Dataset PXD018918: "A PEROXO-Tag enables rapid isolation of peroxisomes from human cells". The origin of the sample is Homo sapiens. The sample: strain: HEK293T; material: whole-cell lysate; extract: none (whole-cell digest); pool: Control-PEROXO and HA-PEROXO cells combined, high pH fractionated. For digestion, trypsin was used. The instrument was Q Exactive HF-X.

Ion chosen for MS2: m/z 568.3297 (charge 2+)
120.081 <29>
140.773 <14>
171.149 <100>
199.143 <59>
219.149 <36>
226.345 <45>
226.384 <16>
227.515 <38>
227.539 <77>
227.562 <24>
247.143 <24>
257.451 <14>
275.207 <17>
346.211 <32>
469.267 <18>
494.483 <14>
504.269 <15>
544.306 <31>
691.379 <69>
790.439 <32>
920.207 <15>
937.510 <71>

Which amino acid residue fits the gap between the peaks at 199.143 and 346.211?
The separation is 147.068, consistent with phenylalanine (F) at residue mass 147.068.

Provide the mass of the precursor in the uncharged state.
Neutral mass: 1134.645 Da; formula: (m/z − 1.00728) × 2.

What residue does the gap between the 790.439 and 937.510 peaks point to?
Between the peaks lies a gap of 147.071, matching phenylalanine (F), for which the residue mass is 147.068.

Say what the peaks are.
120.081 [imm(F)], 171.149 [a_2], 199.143 [b_2], 219.149 [internal VF-CO], 247.143 [internal VF], 275.207 [y_2], 346.211 [b_3], 544.306 [y_5], 691.379 [y_6], 790.439 [y_7], 937.510 [y_8]

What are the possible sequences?
VVFVFGPDKK (prob. 99%)

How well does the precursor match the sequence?
Compared with the calculated m/z (568.3291), the error amounts to +1.0 ppm.

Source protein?
Peroxiredoxin-6 (PRDX6, P30041), residues 133 to 142.

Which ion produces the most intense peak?
That's a_2 at m/z 171.149, in other words the first 2 residues (VV), charge 1+, minus CO.

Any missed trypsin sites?
The enzyme failed to cut after K9, giving a count of 1.